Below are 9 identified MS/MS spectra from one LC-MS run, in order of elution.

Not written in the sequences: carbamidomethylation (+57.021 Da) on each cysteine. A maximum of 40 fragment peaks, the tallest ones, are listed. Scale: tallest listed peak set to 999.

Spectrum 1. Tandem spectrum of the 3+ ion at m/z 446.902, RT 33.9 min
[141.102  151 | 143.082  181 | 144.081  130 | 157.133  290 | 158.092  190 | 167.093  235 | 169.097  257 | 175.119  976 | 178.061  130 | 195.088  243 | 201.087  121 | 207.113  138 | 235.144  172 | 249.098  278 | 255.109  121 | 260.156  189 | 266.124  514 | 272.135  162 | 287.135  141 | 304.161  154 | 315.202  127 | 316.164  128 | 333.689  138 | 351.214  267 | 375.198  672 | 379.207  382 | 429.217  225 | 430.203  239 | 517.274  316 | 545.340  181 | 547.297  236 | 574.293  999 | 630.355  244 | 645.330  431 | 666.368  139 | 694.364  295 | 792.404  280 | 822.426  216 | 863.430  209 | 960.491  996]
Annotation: {"141.102": "int. PA-CO", "143.082": "int. AA", "157.133": "a2", "158.092": "y1-NH3", "167.093": "int. GH-CO", "169.097": "int. PA", "175.119": "y1", "195.088": "int. GH", "201.087": "int. AE", "266.124": "int. AGH", "287.135": "y2-NH3", "304.161": "y2", "316.164": "int. PAF", "351.214": "a4", "375.198": "y3", "379.207": "b4", "517.274": "y5", "547.297": "b6", "574.293": "y6", "645.330": "y7", "666.368": "a7", "694.364": "b7", "792.404": "y8", "822.426": "b9", "863.430": "y9", "960.491": "y10"}
Best hit: LAGHPAFAGAAAER
Match probability: 0.99
Alternatives: none
Modifications: none | Intensity explained: 78% | Protein match: 4Fe-4S ferredoxin, iron-sulfur binding protein (Rmet_2764, Q1LJN9) | Location: 687-700 | Observed mass: 1337.684 Da

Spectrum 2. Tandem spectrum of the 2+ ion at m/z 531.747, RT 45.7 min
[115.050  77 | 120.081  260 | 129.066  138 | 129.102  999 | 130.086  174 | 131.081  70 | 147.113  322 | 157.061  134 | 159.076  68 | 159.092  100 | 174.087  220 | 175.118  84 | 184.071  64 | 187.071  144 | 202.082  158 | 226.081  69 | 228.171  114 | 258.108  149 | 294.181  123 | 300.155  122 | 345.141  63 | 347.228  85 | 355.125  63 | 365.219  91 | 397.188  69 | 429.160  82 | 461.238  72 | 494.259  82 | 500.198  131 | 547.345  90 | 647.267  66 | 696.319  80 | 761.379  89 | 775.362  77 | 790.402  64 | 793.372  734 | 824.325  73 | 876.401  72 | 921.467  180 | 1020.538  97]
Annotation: {"159.092": "immonium W", "175.118": "y1", "761.379": "y7", "876.401": "y8"}
Best hit: WDAAEDLSR
Match probability: 0.90
Alternatives: none
Modifications: none | Intensity explained: 6% | Protein match: Ubiquinone biosynthesis accessory factor UbiJ (ubiJ, Q1LRG7) | Location: 117-125 | Observed mass: 1061.479 Da

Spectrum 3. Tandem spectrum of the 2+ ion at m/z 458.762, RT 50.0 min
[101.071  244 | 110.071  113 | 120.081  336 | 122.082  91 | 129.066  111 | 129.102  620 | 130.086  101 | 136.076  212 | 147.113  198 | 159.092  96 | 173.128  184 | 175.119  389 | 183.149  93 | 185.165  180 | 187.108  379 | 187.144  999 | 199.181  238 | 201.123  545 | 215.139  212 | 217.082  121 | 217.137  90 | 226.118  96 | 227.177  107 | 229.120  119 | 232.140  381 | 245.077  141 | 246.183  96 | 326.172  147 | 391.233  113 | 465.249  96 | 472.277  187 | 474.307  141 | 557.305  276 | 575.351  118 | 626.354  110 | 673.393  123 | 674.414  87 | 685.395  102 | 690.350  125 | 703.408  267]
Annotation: {"129.102": "y1-H2O", "130.086": "y1-NH3", "147.113": "y1", "199.181": "a2", "227.177": "b2", "246.183": "y2", "472.277": "y4", "626.354": "y6-CH4SO", "690.350": "y6"}
Best hit: ILAM[Oxidation]PEVK
Match probability: 0.90
Alternatives: none
Modifications: oxidation on M4 | Intensity explained: 21% | Protein match: Extra-cytoplasmic Solute Receptor (bug, Q1LH33) | Location: 286-293 | Observed mass: 915.509 Da

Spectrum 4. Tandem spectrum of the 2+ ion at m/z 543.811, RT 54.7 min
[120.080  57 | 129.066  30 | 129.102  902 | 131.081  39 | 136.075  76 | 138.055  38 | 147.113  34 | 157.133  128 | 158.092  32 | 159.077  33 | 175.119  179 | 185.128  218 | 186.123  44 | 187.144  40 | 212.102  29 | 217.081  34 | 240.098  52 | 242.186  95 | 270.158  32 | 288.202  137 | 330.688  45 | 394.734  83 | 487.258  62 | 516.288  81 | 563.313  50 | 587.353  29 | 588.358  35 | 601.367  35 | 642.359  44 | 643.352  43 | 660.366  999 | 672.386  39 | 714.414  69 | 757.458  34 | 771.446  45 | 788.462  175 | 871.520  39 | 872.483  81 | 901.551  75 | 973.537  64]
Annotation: {"158.092": "y1-NH3", "175.119": "y1", "187.144": "a2", "288.202": "y2", "757.458": "y6", "872.483": "y7", "973.537": "y8"}
Best hit: ITDQEIVLR
Match probability: 0.90
Alternatives: none
Modifications: none | Intensity explained: 13% | Protein match: Type IV pilus assembly protein PilP (pilP, Q1LI85) | Location: 148-156 | Observed mass: 1085.607 Da

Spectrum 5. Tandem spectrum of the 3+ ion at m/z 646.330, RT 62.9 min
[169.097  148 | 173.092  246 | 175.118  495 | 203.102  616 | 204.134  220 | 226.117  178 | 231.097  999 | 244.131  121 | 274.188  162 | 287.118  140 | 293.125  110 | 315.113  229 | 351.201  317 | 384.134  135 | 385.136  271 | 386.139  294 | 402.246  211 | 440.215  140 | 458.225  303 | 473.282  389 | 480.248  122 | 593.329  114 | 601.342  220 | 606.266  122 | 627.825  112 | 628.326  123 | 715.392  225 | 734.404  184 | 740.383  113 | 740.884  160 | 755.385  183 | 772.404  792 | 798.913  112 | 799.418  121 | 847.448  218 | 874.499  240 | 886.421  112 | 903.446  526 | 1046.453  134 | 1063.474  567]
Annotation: {"204.134": "y2", "351.201": "y3", "440.215": "b4-H2O", "458.225": "b4", "480.248": "y4", "593.329": "y5", "606.266": "int. PQHEN", "627.825": "y11(2+)", "628.326": "y11(2+) 13C", "740.383": "y13(2+)", "740.884": "y13(2+) 13C", "874.499": "y8", "1046.453": "b9-NH3", "1063.474": "b9"}
Best hit: DDKVPQHENPAIIEFGK
Match probability: 0.90
Alternatives: none
Modifications: none | Intensity explained: 27% | Protein match: Peptidase M20 dimerisation domain-containing protein (Rmet_4890, Q1LDM4) | Location: 118-134 | Observed mass: 1935.968 Da
Likely co-fragmented peptide: TEMPGCSLCMGNQAQVR, 3+, precursor 646.95. Ions: y1 175.118, b2 231.097, y2 274.188, y3 402.246, y4 473.282, y5 601.342, y7 772.404, y8 903.446

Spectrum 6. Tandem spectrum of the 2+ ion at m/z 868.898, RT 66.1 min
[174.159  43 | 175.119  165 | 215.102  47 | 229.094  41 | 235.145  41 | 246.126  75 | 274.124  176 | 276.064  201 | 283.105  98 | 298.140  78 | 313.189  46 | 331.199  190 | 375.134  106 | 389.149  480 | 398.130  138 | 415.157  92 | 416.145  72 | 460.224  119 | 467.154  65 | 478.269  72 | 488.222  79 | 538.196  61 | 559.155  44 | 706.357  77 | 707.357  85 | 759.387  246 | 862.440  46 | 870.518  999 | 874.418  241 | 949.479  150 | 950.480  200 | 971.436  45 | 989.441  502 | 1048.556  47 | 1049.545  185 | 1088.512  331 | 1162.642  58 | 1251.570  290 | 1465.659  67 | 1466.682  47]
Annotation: {"283.105": "b3-H2O", "313.189": "y3-H2O", "331.199": "y3", "398.130": "b4-H2O", "416.145": "b4", "478.269": "y4", "559.155": "b5-NH3", "706.357": "y7", "862.440": "y9", "949.479": "y10", "1048.556": "y11"}
Best hit: EGNDCIVSGVGGNFPSK
Match probability: 0.90
Alternatives: none
Modifications: only the fixed ones | Intensity explained: 16% | Protein match: 3-phosphoshikimate 1-carboxyvinyltransferase (aroA, Q1LQH1) | Location: 82-98 | Observed mass: 1735.781 Da

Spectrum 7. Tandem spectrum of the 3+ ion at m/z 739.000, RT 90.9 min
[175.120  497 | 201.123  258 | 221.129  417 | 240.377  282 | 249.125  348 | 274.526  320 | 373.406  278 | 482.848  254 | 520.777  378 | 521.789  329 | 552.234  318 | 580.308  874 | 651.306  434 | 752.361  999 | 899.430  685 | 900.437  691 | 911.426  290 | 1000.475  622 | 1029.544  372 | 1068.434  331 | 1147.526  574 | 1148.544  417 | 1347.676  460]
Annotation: {"175.120": "y1", "221.129": "int. FT-CO", "249.125": "int. FT", "580.308": "y4", "752.361": "y6", "899.430": "y7", "900.437": "y7 13C", "1000.475": "y8", "1068.434": "b10", "1147.526": "y9"}
Best hit: AADNQMTHAQFTFGDLYER
Match probability: 0.90
Alternatives: none
Modifications: none | Intensity explained: 58% | Protein match: TPR repeat protein, SEL1 subfamily (Rmet_0043, Q1LSE7) | Location: 99-117 | Observed mass: 2213.978 Da

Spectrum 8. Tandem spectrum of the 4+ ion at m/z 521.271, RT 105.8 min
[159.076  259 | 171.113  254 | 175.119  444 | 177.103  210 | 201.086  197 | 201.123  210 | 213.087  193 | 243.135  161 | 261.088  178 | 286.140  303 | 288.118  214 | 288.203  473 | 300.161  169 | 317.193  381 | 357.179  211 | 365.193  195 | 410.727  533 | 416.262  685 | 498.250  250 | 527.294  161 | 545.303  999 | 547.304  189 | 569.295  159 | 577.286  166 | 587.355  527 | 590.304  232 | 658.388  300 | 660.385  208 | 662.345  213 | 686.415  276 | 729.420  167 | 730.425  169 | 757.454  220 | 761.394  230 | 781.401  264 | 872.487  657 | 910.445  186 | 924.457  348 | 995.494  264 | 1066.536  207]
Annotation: {"159.076": "int. AS", "175.119": "y1", "201.086": "int. AE", "213.087": "int. PD", "243.135": "int. LE", "288.118": "int. SAE", "317.193": "y3", "416.262": "y4", "498.250": "b9(2+)", "527.294": "y5-H2O", "545.303": "y5", "577.286": "b11(2+)", "658.388": "y6", "729.420": "y7", "761.394": "b7", "910.445": "b18-NH3(2+)", "924.457": "b8", "995.494": "b9", "1066.536": "b10"}
Best hit: NALHPDIYAASAEALEVAAR
Match probability: 0.99
Alternatives: none
Modifications: none | Intensity explained: 50% | Protein match: Acyl-CoA hydratase (paaG, Q1LPR7) | Location: 25-44 | Observed mass: 2081.055 Da
Likely co-fragmented peptide: GIDAVLADLR, 2+, precursor 521.80. Ions: b2 171.113, b3 286.140, y2 288.203, b4 357.179, y5 587.355, y6 686.415, y7 757.454, y8 872.487

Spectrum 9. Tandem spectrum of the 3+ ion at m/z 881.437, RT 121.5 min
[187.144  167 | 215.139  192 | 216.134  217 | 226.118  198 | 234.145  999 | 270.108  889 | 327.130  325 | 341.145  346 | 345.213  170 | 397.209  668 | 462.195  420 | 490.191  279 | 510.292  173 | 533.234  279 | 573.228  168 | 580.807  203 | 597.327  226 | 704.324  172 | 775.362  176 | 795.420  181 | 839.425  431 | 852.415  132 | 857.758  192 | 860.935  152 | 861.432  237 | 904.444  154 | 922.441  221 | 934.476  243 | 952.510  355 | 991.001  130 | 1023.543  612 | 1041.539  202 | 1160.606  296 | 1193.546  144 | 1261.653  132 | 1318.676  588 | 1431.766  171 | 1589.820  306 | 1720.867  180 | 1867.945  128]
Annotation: {"187.144": "int. TL-CO", "215.139": "int. TL", "216.134": "y2-H2O", "226.118": "b3", "234.145": "y2", "270.108": "int. PGD", "327.130": "int. PGDG", "341.145": "b4", "397.209": "y3", "490.191": "int. PGDGY", "510.292": "y4", "580.807": "y10(2+)", "597.327": "y5", "775.362": "b8", "795.420": "y15(2+)", "839.425": "y7", "852.415": "y16-NH3(2+)", "857.758": "y24(3+)", "860.935": "y16(2+)", "861.432": "y16(2+) 13C", "922.441": "b9", "934.476": "y17(2+)", "952.510": "y8", "1023.543": "y9", "1041.539": "y19(2+)", "1160.606": "y10", "1261.653": "y11", "1318.676": "y12", "1431.766": "y13", "1589.820": "y15", "1720.867": "y16", "1867.945": "y17"}
Best hit: APGDGYTLFMGTIGTHAINQSLYSK
Match probability: 0.99
Alternatives: none
Modifications: none | Intensity explained: 86% | Protein match: Extra-cytoplasmic Solute Receptor (bug, Q1LH33) | Location: 93-117 | Observed mass: 2641.289 Da

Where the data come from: Organism of origin: Cupriavidus metallidurans CH34. Cupriavidus metallidurans CH34 and its plasmid-free derivative AE104 were challenged with a toxic metal mix or starved of metals with EDTA and compared with untreated controls. Label-free bottom-up proteomics measured the proteome changes after 3 hours (1.5 cell duplications), in soluble and membrane fractions. Recorded for this sample: medium: Tris-buffered mineral salt medium with sodium gluconate. Protease used: trypsin. Run on Orbitrap Exploris 480, fragmented with HCD.